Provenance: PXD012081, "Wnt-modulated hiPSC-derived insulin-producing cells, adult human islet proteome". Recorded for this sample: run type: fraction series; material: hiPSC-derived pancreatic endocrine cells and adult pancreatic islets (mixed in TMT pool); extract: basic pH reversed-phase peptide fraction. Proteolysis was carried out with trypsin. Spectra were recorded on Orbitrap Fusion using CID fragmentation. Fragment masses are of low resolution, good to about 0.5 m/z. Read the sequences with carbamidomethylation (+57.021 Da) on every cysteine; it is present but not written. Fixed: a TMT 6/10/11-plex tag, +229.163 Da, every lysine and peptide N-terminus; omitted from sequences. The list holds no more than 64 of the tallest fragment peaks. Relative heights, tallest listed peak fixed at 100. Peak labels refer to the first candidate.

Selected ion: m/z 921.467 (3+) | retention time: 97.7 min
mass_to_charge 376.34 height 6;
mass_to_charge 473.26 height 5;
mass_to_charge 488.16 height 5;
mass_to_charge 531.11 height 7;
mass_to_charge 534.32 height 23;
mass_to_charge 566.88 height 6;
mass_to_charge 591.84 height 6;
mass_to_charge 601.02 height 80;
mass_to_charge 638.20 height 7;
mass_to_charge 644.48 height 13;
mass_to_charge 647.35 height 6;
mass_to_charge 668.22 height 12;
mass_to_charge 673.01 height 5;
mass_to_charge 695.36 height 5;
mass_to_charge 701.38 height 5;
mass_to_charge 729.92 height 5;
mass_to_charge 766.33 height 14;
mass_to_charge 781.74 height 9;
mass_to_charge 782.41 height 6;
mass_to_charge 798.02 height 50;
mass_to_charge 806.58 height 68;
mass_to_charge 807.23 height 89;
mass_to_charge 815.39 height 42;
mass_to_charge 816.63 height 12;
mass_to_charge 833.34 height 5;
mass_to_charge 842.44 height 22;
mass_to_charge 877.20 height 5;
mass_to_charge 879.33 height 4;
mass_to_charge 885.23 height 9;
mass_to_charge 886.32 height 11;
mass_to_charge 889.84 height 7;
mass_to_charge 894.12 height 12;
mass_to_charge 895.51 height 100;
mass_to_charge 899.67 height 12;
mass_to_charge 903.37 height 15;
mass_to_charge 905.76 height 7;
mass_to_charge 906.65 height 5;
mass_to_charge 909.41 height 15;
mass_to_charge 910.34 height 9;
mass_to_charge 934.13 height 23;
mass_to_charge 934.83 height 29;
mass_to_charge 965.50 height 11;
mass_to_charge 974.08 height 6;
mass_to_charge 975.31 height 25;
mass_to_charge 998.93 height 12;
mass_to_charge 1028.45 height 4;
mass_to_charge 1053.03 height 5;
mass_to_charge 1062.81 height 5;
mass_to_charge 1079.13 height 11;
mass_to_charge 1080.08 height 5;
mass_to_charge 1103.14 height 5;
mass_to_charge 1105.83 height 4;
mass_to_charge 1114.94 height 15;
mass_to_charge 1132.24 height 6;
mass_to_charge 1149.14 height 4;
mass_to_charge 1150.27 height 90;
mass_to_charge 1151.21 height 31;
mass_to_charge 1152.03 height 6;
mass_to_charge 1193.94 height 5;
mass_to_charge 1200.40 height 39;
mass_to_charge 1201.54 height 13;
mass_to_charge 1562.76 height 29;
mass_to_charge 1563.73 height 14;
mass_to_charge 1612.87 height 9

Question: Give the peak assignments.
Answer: 534.32 = y3+; 647.35 = y4+; 815.39 = y6+; 975.31 = y7+; 488.16 = y7++; 1200.40 = y10+; 601.02 = y10++; 644.48 = y11++; 1612.87 = y16+; 807.23 = y16++; 842.44 = y17++; 886.32 = y18++; 934.83 = y19++; 998.93 = y20++; 1062.81 = y22++; 638.20 = b4+; 695.36 = b5+; 766.33 = b6+; 895.51 = b7+; 1150.27 = b10+; 1562.76 = b16+; 781.74 = b16++; 894.12 = b19++; 1114.94 = b23++; 1193.94 = b25++; 1028.45 = y8-H2O+; 798.02 = y16-H2O++; 833.34 = y17-H2O++; 473.26 = b3-H2O+; 965.50 = b20-H2O++; 1151.21 = b10+ isotope; 1201.54 = y10+ isotope; 1563.73 = b16+ isotope

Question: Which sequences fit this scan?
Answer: SSSFGAEPSAPGGGGSPGACPALGTK [firm]

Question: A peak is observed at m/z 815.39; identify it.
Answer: m/z 815.39 is labelled y6+, which refers to the last 6 residues (PALGTK), charge 1+.

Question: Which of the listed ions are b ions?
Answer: b4, b5, b6, b7, b10, b16, b19, b23 and b25.

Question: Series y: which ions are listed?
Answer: y3, y4, y6, y7, y10, y11, y16, y17, y18, y19, y20 and y22.

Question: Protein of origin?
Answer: Reticulon-3 (RTN3, O95197), residues 15 to 40.